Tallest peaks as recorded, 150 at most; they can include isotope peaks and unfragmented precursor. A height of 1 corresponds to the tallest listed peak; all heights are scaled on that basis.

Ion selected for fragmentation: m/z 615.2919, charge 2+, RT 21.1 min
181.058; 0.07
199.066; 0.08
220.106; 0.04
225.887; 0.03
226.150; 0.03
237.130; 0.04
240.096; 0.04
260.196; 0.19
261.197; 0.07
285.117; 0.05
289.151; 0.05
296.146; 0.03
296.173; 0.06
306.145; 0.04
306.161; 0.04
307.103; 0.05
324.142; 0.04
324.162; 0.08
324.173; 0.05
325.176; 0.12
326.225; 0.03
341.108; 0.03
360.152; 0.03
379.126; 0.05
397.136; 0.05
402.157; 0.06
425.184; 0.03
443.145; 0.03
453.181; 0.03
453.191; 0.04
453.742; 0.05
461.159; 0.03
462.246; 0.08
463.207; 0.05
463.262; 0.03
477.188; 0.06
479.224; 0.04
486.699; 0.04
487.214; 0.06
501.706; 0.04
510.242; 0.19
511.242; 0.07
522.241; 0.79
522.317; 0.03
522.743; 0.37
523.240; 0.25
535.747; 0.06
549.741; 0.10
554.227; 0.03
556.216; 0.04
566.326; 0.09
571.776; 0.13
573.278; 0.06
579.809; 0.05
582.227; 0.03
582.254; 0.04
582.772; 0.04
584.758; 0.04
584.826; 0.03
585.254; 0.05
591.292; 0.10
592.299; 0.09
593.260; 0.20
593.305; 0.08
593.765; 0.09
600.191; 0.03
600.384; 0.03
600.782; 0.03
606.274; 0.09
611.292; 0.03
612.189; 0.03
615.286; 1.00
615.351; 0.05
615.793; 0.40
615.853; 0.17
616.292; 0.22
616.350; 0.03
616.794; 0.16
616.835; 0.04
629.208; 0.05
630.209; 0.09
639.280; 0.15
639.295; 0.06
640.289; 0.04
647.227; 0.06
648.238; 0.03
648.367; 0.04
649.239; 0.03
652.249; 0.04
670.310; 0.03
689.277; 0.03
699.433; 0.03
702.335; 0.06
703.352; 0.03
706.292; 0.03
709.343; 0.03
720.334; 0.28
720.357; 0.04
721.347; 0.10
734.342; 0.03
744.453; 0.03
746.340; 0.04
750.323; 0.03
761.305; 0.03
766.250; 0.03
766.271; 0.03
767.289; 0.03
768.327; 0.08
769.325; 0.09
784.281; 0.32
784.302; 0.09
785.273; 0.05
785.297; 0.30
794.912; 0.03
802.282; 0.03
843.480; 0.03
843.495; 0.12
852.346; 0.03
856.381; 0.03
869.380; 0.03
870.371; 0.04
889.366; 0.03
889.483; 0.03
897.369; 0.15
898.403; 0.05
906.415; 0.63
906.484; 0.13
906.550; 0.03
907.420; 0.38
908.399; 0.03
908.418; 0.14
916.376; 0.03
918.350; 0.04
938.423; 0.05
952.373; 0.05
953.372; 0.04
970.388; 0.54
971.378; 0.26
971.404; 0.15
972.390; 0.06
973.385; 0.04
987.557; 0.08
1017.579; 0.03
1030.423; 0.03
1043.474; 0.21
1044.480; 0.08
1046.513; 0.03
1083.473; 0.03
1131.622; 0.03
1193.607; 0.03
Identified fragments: y2 260.20; y2 isotope 261.20; y5++ 296.15; a3 296.17; HW internal 324.14; b3 324.16; b4 510.24; b4 isotope 511.24; y8++ 522.24; y8++ isotope 522.74; y8++ 2nd isotope 523.24; y9++ 571.78; y5-H2O 573.28; HWEE internal 582.23; y5 591.29; a5 611.29; precursor++ 615.29; precursor++ isotope 615.79; precursor++ 2nd isotope 616.29; precursor++ 3rd isotope 616.79; b5 639.28; y6-H2O 702.34; y6 720.33; b6-H2O 750.32; b6 768.33; y7 906.42; y7 isotope 907.42; y7 2nd isotope 908.42; b8-H2O 952.37; b8-H2O isotope 953.37; b8 970.39; y8 1043.47; y8 isotope 1044.48; b9 1083.47
Call: SVHWEESDIK
Probability correct: 0.99
Explained intensity: 51%
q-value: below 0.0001
Protein match: Transmembrane 9 superfamily member 4 (TM9SF4, Q92544)
Location: 253-262
Taxon: Homo sapiens
Neutral mass: 1228.569 Da

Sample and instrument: Sampled organism(s): Homo sapiens. Recorded for this sample: material: esophagogastric junction tissue. The protease used was trypsin. Acquisition instrument: autoflex.